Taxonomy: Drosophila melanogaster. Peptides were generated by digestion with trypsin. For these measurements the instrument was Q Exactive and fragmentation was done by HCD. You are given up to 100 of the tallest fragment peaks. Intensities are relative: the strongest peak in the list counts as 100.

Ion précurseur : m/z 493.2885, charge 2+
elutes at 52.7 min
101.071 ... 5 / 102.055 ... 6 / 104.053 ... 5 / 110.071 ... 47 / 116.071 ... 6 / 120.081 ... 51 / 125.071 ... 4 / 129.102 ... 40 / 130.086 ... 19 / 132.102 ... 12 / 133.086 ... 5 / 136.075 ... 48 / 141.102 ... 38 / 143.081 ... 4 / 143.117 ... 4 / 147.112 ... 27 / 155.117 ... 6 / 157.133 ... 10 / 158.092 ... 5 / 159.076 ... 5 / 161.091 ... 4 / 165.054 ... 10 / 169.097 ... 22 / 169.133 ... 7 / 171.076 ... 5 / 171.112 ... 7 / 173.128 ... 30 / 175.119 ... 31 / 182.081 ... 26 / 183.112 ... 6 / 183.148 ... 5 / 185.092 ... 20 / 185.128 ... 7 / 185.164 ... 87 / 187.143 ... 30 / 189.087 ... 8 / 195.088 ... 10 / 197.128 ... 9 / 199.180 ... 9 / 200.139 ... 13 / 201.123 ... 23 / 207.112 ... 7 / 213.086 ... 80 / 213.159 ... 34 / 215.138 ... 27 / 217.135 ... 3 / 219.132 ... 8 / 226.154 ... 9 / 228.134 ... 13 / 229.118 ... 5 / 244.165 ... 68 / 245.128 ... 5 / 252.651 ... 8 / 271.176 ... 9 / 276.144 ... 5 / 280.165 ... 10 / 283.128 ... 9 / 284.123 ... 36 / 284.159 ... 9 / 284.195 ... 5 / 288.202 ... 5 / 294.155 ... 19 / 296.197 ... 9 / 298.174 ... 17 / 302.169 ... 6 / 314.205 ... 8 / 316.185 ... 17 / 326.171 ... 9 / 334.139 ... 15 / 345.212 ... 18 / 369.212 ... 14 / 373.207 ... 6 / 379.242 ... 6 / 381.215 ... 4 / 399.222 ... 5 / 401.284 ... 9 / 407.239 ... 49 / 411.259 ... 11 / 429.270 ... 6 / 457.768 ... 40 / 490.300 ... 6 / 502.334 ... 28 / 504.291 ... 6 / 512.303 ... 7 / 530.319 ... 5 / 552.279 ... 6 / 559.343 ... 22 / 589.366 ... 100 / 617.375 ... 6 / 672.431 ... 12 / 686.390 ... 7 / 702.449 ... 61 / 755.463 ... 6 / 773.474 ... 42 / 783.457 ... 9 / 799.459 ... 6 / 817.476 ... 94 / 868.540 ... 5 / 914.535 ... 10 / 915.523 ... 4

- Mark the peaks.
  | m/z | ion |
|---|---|
| 141.10 | a2 |
| 158.09 | y1-NH3 |
| 169.10 | b2 |
| 175.12 | y1 |
| 271.18 | y2-NH3 |
| 284.12 | b3 |
| 284.16 | internal IST-H2O |
| 288.20 | y2 |
| 302.17 | internal IST |
| 326.17 | internal PDI |
| 401.28 | y3 |
| 457.77 | y8²⁺ |
| 502.33 | y4 |
| 589.37 | y5 |
| 702.45 | y6 |
| 799.46 | y7-H2O |
| 817.48 | y7 |
| 914.54 | y8 |

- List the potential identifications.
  {"APDISTIIR": "near certain"}